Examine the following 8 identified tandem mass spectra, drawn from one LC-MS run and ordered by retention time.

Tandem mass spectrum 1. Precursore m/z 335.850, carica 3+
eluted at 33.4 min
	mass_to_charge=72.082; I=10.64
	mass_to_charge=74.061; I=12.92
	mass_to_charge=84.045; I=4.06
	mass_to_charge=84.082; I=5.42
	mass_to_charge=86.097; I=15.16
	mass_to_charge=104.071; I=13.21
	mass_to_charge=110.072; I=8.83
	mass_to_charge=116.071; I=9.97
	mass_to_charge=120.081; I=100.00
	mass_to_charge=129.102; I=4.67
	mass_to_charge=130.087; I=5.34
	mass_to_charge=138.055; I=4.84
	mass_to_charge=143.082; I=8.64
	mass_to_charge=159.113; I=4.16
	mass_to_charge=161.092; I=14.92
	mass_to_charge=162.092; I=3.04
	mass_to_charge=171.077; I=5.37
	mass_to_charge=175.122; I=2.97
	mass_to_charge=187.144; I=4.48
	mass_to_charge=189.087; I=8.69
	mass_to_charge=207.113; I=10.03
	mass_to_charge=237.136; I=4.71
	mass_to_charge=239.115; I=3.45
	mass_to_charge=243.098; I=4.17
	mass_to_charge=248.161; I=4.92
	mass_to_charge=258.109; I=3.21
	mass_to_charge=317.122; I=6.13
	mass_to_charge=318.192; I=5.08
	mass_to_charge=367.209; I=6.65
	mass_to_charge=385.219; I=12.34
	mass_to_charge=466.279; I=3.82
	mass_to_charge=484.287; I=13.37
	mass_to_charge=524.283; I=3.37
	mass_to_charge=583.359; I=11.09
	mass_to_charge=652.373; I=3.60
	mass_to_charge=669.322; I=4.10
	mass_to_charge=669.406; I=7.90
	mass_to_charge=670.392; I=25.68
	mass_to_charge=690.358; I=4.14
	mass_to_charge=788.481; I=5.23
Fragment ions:
74.06  y_1++ +K
248.16  y_2+ +T
385.22  y_3+ +H
484.29  y_4+ +V
583.36  y_5+ +V
670.39  y_6+ +S
129.10  y_1-H2O+
130.09  y_1-NH3+
116.07  y_2-NH3++
367.21  y_3-H2O+
466.28  y_4-H2O+
652.37  y_6-H2O+
207.11  a_2+
161.09  internal-ST-CO
171.08  internal-ST-H2O
189.09  internal-ST
237.14  internal-VH
239.12  internal-HT
72.08  imm V
84.08  imm K-NH3
110.07  imm H
120.08  imm F
Interpretation: FSTSVVHTK (0.99)
Backbone bonds with an ion: 6 of 8

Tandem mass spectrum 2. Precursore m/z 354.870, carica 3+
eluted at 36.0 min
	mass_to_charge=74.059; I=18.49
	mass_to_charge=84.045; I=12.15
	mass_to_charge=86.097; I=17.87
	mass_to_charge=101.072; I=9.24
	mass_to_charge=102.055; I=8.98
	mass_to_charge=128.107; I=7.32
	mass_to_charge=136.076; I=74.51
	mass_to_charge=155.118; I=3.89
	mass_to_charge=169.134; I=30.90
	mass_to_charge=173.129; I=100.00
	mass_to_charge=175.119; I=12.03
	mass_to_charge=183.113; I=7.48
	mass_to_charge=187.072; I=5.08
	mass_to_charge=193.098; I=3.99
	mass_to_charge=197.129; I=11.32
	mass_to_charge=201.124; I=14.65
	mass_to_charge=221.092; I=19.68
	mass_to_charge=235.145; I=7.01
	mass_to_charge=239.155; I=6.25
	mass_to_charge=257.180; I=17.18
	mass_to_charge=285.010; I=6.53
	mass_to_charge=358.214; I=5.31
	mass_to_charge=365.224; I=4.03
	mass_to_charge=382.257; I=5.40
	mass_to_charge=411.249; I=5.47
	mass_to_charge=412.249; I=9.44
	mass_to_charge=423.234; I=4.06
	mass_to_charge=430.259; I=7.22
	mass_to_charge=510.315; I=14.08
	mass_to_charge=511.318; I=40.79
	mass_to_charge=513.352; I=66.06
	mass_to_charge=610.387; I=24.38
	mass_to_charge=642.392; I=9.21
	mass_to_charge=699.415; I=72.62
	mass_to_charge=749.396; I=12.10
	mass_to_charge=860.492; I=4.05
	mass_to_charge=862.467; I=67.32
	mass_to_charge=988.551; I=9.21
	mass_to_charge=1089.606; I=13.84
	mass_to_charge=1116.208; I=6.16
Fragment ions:
513.35  y_4+
257.18  y_4++
642.39  y_5+ +E
699.42  y_6+ +G
201.12  b_2+ +TV
423.23  y_7-NH3++
183.11  b_2-H2O+
74.06  a_1+
173.13  a_2+
187.07  internal-GE
193.10  internal-YG-CO
221.09  internal-YG
382.26  internal-PRK
84.05  imm E-H2O
86.10  imm L/I
102.06  imm E
136.08  imm Y
Interpretation: TVYGEPRKL (0.99)
Backbone bonds with an ion: 4 of 8

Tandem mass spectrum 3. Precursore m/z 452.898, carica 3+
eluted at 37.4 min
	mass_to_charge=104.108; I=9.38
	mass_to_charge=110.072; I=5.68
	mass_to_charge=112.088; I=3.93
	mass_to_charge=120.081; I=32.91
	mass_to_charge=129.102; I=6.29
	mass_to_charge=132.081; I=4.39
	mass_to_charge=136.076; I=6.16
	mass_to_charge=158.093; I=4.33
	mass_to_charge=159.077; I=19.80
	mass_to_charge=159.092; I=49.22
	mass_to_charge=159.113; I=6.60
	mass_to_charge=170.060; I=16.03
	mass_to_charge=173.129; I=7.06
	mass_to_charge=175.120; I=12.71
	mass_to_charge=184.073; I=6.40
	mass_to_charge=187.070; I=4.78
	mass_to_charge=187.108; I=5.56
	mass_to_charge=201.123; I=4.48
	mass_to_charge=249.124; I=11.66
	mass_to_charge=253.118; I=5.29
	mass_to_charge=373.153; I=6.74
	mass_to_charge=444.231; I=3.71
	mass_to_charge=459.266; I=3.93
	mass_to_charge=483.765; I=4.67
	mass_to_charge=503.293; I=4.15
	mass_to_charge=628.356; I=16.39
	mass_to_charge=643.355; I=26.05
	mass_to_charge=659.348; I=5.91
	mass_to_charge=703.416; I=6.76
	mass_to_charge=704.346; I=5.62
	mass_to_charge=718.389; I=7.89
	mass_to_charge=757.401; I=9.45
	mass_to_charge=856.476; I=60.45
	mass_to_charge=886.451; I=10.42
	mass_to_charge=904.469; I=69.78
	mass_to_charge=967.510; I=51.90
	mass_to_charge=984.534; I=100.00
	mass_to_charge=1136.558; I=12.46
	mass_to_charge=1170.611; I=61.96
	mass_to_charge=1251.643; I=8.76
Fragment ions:
175.12  y_1+ +R
643.36  y_7+
856.48  y_9+ +GR
984.53  y_10+ +Q
1170.61  y_11+ +W
187.07  b_2+ +DA
373.15  b_3+ +W
158.09  y_1-NH3+
967.51  y_10-NH3+
483.77  y_10-H2O++
159.08  a_2+
159.11  internal-SV-CO
187.11  internal-SV
112.09  imm R-NH3
159.09  imm W
Interpretation: DAWQGRPGASVGR (0.90)
Backbone bonds with an ion: 5 of 12

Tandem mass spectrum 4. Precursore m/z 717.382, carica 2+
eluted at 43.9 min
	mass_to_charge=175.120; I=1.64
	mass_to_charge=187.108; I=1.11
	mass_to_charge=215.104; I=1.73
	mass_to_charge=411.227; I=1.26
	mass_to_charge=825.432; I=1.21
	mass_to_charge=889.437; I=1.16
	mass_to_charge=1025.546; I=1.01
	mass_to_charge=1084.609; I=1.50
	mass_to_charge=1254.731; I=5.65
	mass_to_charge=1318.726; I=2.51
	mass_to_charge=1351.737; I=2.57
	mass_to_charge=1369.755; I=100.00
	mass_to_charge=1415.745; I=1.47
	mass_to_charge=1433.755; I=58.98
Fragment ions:
175.12  y_1+ +R
1318.73  y_12+
215.10  b_2+ +DV
889.44  y_8-NH3+
1254.73  y_12-CH4SO+
411.23  b_4-H2O+
187.11  a_2+
1433.76  precursor+
Interpretation: DVITVSNGGRIM(ox)R (0.90)
Backbone bonds with an ion: 3 of 12

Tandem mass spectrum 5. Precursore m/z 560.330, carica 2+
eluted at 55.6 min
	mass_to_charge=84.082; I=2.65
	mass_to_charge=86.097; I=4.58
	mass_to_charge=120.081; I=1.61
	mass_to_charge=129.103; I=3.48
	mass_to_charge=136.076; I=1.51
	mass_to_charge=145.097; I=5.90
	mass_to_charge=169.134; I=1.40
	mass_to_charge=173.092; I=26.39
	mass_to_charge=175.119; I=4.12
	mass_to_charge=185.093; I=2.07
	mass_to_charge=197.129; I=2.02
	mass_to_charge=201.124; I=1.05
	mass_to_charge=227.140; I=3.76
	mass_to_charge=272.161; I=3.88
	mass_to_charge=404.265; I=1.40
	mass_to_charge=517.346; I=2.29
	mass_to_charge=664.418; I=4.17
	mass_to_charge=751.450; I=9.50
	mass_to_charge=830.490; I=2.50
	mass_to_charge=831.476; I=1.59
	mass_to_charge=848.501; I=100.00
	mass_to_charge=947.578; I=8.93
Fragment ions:
175.12  y_1+ +R
404.27  y_3+ +TK
517.35  y_4+ +L
664.42  y_5+ +F
751.45  y_6+ +S
848.50  y_7+ +P
947.58  y_8+ +V
173.09  b_2+ +TA
272.16  b_3+ +V
830.49  y_7-H2O+
831.48  y_7-NH3+
145.10  a_2+
169.13  internal-VP-CO
185.09  internal-PS
197.13  internal-VP
84.08  imm K-NH3
86.10  imm L/I
120.08  imm F
Interpretation: TAVPSFLTKR (0.99)
Backbone bonds with an ion: 7 of 9

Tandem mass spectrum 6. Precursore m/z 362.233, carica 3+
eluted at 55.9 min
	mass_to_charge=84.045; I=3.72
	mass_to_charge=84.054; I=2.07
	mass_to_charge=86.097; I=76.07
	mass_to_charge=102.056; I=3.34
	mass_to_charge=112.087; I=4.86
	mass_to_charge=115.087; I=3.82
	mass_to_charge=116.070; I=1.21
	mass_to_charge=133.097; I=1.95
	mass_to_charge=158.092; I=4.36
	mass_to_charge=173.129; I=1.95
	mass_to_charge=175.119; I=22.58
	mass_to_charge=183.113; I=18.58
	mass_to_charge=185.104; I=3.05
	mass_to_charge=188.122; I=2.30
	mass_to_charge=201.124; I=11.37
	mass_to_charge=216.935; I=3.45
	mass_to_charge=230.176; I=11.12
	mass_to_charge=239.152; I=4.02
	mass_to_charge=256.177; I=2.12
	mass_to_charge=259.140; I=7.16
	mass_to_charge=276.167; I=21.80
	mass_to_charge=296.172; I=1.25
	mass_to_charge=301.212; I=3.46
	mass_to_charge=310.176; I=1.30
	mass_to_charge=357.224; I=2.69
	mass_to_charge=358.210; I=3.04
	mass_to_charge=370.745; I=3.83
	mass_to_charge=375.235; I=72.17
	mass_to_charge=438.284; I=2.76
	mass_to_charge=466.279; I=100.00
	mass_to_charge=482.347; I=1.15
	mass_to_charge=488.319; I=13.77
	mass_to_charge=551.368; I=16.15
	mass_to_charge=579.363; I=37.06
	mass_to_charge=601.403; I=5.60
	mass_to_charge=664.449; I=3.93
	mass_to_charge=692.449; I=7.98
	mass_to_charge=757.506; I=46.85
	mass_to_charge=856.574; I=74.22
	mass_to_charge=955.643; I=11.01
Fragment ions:
175.12  y_1+ +R
276.17  y_2+ +T
375.24  y_3+ +V
188.12  y_3++
488.32  y_4+ +L
601.40  y_5+ +L
757.51  y_6+ +R
856.57  y_7+ +V
955.64  y_8+ +V
158.09  y_1-NH3+
259.14  y_2-NH3+
357.22  y_3-H2O+
358.21  y_3-NH3+
370.75  y_6-NH3++
310.18  b_3-H2O+
466.28  b_4-H2O+
579.36  b_5-H2O+
692.45  b_6-H2O+
102.06  a_1+
201.12  a_2+
256.18  internal-VR
482.35  internal-VRLL
84.05  imm E-H2O
86.10  imm L/I
112.09  imm R-NH3
Interpretation: EVVRLLVTR (0.99)
Backbone bonds with an ion: 8 of 8

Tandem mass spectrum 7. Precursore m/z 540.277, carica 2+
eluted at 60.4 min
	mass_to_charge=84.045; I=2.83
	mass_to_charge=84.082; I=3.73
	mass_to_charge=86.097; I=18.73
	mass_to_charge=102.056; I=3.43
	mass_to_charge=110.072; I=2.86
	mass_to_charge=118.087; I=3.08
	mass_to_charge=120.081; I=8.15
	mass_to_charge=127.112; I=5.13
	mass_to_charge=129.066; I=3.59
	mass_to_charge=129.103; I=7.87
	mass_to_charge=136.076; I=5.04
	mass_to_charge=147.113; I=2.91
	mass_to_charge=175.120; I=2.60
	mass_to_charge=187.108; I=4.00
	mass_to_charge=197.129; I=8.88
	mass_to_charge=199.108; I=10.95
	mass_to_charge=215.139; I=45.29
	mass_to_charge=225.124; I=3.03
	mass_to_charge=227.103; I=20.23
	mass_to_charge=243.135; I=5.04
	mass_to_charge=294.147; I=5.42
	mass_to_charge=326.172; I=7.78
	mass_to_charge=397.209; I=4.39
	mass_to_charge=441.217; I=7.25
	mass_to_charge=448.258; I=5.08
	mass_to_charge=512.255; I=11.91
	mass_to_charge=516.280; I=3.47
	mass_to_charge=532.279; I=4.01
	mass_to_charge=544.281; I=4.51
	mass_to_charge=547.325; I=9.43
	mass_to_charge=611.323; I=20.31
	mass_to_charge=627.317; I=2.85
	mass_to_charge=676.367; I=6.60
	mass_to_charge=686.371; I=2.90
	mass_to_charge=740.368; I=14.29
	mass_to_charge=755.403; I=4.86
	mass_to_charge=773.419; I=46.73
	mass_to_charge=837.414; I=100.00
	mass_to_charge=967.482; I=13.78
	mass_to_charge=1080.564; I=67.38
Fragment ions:
147.11  y_1+ +K
294.15  y_2+ +M(ox)
441.22  y_3+ +F
512.26  y_4+ +A
611.32  y_5+ +V
740.37  y_6+ +E
837.41  y_7+ +P
243.14  b_2+ +EI
129.10  y_1-H2O+
448.26  y_4-CH4SO+
547.33  y_5-CH4SO+
676.37  y_6-CH4SO+
773.42  y_7-CH4SO+
225.12  b_2-H2O+
102.06  a_1+
215.14  a_2+
199.11  internal-PE-CO
227.10  internal-PE
326.17  internal-PEV
397.21  internal-PEVA
544.28  internal-PEVAF
84.05  imm E-H2O
84.08  imm K-NH3
86.10  imm L/I
120.08  imm F
Interpretation: EIPEVAFM(ox)K (0.99)
Backbone bonds with an ion: 7 of 8

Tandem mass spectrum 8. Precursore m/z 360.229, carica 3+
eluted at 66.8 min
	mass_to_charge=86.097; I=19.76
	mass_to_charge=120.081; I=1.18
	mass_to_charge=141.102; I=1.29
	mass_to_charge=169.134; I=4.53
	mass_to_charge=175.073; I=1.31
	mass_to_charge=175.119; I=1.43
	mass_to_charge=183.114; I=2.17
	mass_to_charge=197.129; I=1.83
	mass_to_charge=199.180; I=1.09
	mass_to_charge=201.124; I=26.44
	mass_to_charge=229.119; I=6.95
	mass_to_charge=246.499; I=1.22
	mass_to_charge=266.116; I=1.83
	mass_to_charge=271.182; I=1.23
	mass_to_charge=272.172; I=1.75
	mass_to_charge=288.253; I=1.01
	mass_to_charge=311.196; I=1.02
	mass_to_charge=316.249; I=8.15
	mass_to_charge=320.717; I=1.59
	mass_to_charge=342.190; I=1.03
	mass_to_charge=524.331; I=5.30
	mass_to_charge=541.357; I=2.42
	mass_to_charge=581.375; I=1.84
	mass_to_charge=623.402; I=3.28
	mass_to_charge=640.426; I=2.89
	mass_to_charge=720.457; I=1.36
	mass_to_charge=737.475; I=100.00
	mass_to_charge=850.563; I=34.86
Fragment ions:
175.12  y_1+ +R
272.17  y_2+ +P
541.36  y_4+ +IR
271.18  y_4++
640.43  y_5+ +V
320.72  y_5++
737.48  y_6+ +P
246.50  y_6+++
850.56  y_7+ +I
229.12  b_2+ +DL
524.33  y_4-NH3+
623.40  y_5-NH3+
720.46  y_6-NH3+
201.12  a_2+
169.13  internal-PV-CO
197.13  internal-PV
86.10  imm L/I
Interpretation: DLIPVIRPR (0.99)
Backbone bonds with an ion: 6 of 8

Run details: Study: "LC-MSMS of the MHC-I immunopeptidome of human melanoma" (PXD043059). This sample is of Homo sapiens origin. Sample conditions: extract: MHC class I immunoprecipitated peptides. Measurement was carried out with no protease digestion. Acquisition was done on orbitrap.